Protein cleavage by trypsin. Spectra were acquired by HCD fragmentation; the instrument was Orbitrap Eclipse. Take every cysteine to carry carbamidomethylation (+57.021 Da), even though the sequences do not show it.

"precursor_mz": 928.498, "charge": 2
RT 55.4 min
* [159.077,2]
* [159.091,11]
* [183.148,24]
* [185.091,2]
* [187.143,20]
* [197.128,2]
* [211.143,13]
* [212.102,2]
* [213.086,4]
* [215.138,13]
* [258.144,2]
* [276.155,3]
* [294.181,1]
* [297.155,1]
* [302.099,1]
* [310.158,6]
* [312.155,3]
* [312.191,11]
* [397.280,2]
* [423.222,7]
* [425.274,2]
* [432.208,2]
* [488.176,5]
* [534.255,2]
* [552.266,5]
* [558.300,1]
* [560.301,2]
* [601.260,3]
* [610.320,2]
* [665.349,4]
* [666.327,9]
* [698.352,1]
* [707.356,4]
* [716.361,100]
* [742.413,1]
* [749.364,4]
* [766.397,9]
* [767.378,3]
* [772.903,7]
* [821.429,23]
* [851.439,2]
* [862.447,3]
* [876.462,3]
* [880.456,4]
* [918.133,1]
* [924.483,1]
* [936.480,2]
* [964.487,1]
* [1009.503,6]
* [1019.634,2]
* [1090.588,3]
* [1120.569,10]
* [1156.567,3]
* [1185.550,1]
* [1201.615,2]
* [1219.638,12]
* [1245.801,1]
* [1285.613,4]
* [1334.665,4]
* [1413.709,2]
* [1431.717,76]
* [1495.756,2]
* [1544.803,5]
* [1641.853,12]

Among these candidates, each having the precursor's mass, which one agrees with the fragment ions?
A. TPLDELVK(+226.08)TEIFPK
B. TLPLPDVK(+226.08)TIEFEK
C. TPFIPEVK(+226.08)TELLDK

Answer B: TLPLPDVK(+226.08)TIEFEK. Count the b and y ions that match: 3 for A, 19 for B and 0 for C.

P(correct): 0.90
Ions assigned: y(2) 276.155 | y(3) 423.222 | y(4) 552.266 | y(5) 665.349 | y(6) 766.397 | y(7) 1120.569 | y(8) 1219.638 | y(8)^2 610.320 | y(9) 1334.665 | y(10) 1431.717 | y(10)^2 716.361 | y(11) 1544.803 | y(11)^2 772.903 | y(12) 1641.853 | y(12)^2 821.429 | b(2) 215.138 | b(3) 312.191 | b(4) 425.274 | b(8) 1090.588 | y(2)-18 258.144 | y(4)-18 534.255 | y(6)-17 749.364 | y(8)-18 1201.615 | y(10)-18 1413.709 | y(10)-18^2 707.356 | b(2)-18 197.128 | b(3)-18 294.181 | a(2) 187.143 | a(4) 397.280 | int. LP-28 183.148 | int. PD-28 185.091 | int. LP 211.143 | int. PD 213.086 | int. PDV 312.155 | int. PDVK(+226.08) 666.327 | int. K(+226.08)TIE 698.352 | int. PDVK(+226.08)T 767.378 | int. PLPDVK(+226.08) 876.462 | int. PDVK(+226.08)TI 880.456